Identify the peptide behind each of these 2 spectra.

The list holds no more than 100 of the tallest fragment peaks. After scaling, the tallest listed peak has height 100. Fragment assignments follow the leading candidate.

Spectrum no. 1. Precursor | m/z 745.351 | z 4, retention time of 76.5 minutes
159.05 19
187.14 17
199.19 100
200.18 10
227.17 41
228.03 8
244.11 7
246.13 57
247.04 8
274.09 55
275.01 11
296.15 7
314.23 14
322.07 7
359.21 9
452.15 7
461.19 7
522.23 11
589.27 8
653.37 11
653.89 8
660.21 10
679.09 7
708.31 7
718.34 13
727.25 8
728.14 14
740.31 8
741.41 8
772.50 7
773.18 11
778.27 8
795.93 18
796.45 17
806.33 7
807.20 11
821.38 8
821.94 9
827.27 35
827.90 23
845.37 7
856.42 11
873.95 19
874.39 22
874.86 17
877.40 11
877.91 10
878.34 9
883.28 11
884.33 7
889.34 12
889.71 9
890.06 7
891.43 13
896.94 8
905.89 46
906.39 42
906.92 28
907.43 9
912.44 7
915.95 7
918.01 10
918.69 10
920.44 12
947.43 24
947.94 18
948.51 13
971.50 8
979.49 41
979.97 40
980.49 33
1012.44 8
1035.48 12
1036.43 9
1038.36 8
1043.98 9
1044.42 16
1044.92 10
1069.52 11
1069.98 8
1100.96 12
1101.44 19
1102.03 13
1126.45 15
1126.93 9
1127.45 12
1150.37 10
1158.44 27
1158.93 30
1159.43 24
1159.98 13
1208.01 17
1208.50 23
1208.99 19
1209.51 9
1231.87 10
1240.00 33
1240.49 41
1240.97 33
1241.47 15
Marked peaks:
ion	m/z
a(2)	199.19
y(16)++	905.89
y(21)++	1240.49
y(17)++	979.49
b(2)	227.17
y(21)+++	827.27
y(20)++	1158.93
b(10)-NH3	1208.50
b(7)-H2O	874.39
y(19)++	1101.44
imm. W	159.05
y(18)++	1044.42
b(3)	314.23
y(9)	1035.48
y(8)	920.44
y(22)+++	889.34
y(15)++	877.40
y(7)	807.20
y(6)	660.21
y(9) isotope	1036.43
y(16)-H2O++	896.94
b(6)	778.27
y(5)	589.27
b(3)-H2O	296.15
b(23)+++	915.95
y(4)	452.15
Possible peptides:
#1 LISWYDNEFGYSNRVVDLM[Oxidation]AHM[Oxidation]ASK: 0.99

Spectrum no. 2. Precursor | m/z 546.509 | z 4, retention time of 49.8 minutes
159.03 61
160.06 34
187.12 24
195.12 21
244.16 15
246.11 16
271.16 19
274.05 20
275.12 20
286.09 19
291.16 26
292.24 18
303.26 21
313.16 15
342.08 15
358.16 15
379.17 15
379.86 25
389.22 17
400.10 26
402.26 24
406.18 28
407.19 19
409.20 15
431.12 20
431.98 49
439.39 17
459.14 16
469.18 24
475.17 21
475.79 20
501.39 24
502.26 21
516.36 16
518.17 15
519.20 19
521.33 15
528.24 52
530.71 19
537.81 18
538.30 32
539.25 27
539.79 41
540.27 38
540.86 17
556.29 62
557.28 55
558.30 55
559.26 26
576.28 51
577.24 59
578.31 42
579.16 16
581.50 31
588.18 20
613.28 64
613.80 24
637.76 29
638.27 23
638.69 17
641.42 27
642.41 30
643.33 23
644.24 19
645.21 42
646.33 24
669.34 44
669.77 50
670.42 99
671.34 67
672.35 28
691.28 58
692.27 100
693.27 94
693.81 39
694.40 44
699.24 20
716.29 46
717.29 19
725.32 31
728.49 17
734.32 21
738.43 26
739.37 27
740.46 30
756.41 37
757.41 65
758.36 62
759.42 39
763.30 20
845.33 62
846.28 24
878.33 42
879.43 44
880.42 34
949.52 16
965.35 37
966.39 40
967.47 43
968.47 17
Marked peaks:
ion	m/z
y(10)++	613.28
b(8)	845.33
y(11)++	669.77
b(7)	716.29
b(6)	645.21
y(9)++	539.79
y(3)	402.26
y(4)	501.39
b(8) isotope	846.28
y(12)++	734.32
y(2)	303.26
b(2)	195.12
b(5)	588.18
y(6)	763.30
b(7) isotope	717.29
y(8)	949.52
b(4)	459.14
b(3)	358.16
Possible peptides:
#1 GHYTEGAELM[Oxidation]ESVM[Oxidation]DVVRK: 0.99

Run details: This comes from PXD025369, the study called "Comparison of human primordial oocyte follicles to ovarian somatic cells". Sample species: Homo sapiens. The sample: clinical group: ovarian surgery patients. The protease here was trypsin. Measured on Orbitrap Eclipse (HCD). Low-resolution MS/MS; allow 0.5 m/z on fragment masses.